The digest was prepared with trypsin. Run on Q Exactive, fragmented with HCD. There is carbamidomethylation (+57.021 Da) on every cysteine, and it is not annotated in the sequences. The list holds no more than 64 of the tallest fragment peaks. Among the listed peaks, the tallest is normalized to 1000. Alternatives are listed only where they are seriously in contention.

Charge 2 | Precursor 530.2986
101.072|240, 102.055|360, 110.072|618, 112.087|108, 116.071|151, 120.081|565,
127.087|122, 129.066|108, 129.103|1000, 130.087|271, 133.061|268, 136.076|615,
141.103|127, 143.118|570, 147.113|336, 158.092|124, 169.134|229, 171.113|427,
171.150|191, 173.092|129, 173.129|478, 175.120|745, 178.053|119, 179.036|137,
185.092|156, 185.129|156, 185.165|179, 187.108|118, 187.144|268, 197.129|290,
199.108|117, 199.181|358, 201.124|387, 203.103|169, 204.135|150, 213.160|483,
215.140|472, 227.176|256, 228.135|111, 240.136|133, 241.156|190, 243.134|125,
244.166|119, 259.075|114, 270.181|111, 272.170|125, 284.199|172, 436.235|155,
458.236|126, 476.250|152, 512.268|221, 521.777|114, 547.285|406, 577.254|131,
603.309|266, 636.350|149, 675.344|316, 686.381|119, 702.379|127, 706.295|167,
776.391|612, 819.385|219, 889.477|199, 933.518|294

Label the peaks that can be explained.
* 175.120 = y1
* 476.250 = y4
* 547.285 = y5
* 675.344 = y6
* 776.391 = y7
* 889.477 = y8
* 171.113 = b2
* 284.199 = b3
* 158.092 = y1-NH3
* 458.236 = y4-H2O
* 436.235 = y8-H2O²⁺
* 143.118 = a2
* 521.777 = p-NH3²⁺
* 101.072 = immonium Q
* 102.055 = immonium E
* 112.087 = immonium R-NH3

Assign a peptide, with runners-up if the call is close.
- GLLTQAEATR: 0.99

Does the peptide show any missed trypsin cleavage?
Count: 0.

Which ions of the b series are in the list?
b2 and b3.

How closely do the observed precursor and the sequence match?
Error +10.0 ppm vs. calculated m/z 530.2933.

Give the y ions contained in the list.
y1, y4, y5, y6, y7 and y8.